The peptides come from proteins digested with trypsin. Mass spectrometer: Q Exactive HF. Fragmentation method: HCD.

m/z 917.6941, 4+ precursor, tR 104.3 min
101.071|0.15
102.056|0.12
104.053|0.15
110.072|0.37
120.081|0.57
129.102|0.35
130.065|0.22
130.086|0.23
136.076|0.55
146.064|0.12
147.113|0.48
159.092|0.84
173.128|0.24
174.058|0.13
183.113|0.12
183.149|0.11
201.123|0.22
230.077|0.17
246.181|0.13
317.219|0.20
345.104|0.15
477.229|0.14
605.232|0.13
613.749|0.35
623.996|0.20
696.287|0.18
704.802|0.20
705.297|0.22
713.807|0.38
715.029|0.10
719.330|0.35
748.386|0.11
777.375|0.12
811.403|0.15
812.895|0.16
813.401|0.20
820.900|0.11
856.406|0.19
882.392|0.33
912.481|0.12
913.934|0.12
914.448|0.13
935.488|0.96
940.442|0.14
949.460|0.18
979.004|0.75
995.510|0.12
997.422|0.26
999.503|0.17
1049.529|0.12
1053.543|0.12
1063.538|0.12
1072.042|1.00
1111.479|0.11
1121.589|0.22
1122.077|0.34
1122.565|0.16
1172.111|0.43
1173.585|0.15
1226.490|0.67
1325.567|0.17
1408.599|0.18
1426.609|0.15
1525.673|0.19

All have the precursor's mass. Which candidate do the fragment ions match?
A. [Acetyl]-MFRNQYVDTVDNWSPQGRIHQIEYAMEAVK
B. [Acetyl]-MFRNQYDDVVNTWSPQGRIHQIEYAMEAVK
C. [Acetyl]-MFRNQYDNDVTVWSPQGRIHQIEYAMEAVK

Answer: C

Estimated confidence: confident
Peak assignments:
y1	147.11
y2	246.18
y3	317.22
y7	811.40
y8	940.44
y16++	935.49
y16+++	624.00
y17++	979.00
y18++	1072.04
y18+++	715.03
y19++	1121.59
y20++	1172.11
b1	174.06
b3	477.23
b5	719.33
b6	882.39
b7	997.42
b9	1226.49
b9++	613.75
b10	1325.57
b11	1426.61
b11++	713.81
b12	1525.67
y1-H2O	129.10
y1-NH3	130.09
y18-NH3++	1063.54
b9-NH3++	605.23
b11-H2O	1408.60
b11-H2O++	704.80
b11-NH3++	705.30
a1	146.06
int(VT-CO)	173.13
int(VT-H2O)	183.11
int(VT)	201.12
int(DN)	230.08
int(DND)	345.10
imm(Q)	101.07
imm(E)	102.06
imm(M)	104.05
imm(H)	110.07
imm(F)	120.08
imm(Y)	136.08
imm(W)	159.09